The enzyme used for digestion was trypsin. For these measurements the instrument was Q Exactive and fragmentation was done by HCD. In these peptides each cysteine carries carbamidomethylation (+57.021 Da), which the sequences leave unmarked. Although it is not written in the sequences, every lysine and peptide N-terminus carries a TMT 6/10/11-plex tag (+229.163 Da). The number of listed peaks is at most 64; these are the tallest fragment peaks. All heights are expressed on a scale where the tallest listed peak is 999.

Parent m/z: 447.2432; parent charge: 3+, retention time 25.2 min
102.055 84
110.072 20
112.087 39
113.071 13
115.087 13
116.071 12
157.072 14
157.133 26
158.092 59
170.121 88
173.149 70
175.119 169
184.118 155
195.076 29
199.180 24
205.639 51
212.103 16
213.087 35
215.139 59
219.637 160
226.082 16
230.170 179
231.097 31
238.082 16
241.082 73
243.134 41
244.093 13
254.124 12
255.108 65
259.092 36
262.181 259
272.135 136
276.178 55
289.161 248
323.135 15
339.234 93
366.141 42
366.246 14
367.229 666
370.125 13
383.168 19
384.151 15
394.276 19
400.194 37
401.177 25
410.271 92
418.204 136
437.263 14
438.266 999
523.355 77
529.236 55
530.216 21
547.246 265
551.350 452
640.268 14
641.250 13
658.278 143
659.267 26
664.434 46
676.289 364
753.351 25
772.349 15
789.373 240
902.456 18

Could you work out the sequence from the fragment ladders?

In neutral form, the 3+ precursor at m/z 447.2432 has a mass of 1338.708 Da.

y ions read from the C-terminal end; the starting point is water plus a proton (19.018):
y1 175.119: +156.101 = R
y2 289.161: +114.042 = N
y3 418.204: +129.043 = E
y4 547.246: +129.042 = E
y5 676.289: +129.043 = E
y6 789.373: +113.084 = L/I
y7 902.456: +113.083 = L/I
Whole peptide (MH+) minus the last y ion: 437.26 = possibly A + H, after taking off the terminal +229.16

Start at 1.007 (a proton) and follow the b series from the N-terminus:
b1 367.229: +366.222 = H with the terminal +229.16
b2 438.266: +71.037 = A
b3 551.350: +113.084 = L/I
b4 664.434: +113.084 = L/I

The sequence assigned to this spectrum is HALLEEENR, and its computed mass is 1338.709 Da. Caveat: nothing in these steps tells L from I.

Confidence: 99%
Peak annotations: b2+ at 438.27 | b1+ at 367.23 | b3+ at 551.35 | y5+ at 676.29 | y4+ at 547.25 | y2+ at 289.16 | y6+ at 789.37 | intact tag at 230.17 | y1+ at 175.12 | b2++ at 219.64 | b1++ at 184.12 | y5-H2O+ at 658.28 | y3+ at 418.20 | y2-NH3+ at 272.14 | a1+ at 339.23 | a2+ at 410.27 | E immonium at 102.06 | a3+ at 523.36 | int EE-H2O at 241.08 | y1-NH3+ at 158.09 | int LE-CO at 215.14 | y4-H2O+ at 529.24 | b3++ at 276.18 | b4+ at 664.43 | int LE at 243.13 | R-NH3 immonium at 112.09 | y3-H2O+ at 400.19 | int EE at 259.09 | int EE-CO at 231.10 | y5-NH3+ at 659.27 | y3-NH3+ at 401.18 | y4-NH3+ at 530.22 | H immonium at 110.07 | y7+ at 902.46 | int EN-H2O at 226.08 | y6-NH3+ at 772.35 | int EN at 244.09